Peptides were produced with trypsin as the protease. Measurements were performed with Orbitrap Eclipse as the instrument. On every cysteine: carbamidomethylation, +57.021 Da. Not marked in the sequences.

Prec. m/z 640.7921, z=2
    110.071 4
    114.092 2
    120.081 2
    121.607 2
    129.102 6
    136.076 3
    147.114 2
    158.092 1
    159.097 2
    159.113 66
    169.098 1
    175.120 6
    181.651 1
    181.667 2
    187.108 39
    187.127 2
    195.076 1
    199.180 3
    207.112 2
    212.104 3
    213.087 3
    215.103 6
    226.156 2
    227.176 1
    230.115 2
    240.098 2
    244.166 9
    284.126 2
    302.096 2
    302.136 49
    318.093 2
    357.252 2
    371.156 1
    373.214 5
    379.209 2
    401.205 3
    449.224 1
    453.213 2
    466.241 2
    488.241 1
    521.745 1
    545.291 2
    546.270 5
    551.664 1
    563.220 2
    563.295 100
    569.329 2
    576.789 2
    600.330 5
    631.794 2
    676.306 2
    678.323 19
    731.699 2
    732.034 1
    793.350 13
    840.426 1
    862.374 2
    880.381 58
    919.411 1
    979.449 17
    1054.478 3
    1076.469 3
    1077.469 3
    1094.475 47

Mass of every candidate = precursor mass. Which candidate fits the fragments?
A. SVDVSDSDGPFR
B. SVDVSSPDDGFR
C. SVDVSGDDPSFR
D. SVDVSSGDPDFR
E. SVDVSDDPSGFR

Answer: E
Matching b and y ions: 10 for A, 10 for B, 9 for C, 9 for D and 13 for E.

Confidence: high, 99%
Annotated peaks: 175.120 y1 | 379.209 y3 | 466.241 y4 | 563.295 y5 | 678.323 y6 | 793.350 y7 | 880.381 y8 | 979.449 y9 | 1094.475 y10 | 187.108 b2 | 302.136 b3 | 401.205 b4 | 488.241 b5 | 158.092 y1-NH3 | 546.270 y5-NH3 | 862.374 y8-H2O | 1076.469 y10-H2O | 169.098 b2-H2O | 284.126 b3-H2O | 159.113 a2 | 631.794 p-H2O^2 | 213.087 internal DP | 215.103 internal VD | 318.093 internal SDD | 120.081 immonium F | 1077.469 y10-H2O 13C